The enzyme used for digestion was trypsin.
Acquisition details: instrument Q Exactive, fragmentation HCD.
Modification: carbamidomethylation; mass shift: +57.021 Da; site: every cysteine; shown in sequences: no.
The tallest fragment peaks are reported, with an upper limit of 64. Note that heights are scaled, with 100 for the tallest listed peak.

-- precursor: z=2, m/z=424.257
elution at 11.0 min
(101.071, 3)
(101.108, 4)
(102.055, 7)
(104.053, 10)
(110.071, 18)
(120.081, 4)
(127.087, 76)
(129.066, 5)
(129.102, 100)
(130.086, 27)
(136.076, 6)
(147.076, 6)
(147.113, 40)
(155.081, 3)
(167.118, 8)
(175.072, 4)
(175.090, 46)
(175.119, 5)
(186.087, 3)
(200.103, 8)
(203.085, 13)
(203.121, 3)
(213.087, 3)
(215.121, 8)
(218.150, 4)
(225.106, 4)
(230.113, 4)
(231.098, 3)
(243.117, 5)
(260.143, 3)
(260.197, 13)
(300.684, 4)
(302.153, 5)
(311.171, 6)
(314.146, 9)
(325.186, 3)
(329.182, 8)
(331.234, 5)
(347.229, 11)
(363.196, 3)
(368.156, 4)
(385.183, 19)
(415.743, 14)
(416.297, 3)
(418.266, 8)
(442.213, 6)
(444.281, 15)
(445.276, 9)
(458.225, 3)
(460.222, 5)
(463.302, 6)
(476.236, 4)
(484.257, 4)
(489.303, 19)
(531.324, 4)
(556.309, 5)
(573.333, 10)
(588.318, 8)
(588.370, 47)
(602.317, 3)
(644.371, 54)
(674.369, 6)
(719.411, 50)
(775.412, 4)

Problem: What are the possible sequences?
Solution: KMVAASIK (99%)

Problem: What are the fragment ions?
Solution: 147.113 y1, 260.197 y2, 347.229 y3, 418.266 y4, 489.303 y5, 588.370 y6, 719.411 y7, 260.143 b2, 588.318 b6, 129.102 y1-H2O, 130.086 y1-NH3, 243.117 b2-NH3, 484.257 b5-NH3, 101.108 a1, 415.743 precursor-NH3(2+), 230.113 internal AAS, 302.153 internal MVA, 329.182 internal VAAS, 104.053 Imm-M

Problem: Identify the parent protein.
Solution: Bleomycin hydrolase (BLMH, Q13867), residues 310 to 317.

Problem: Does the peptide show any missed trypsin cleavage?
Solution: It contains 1, located after K1.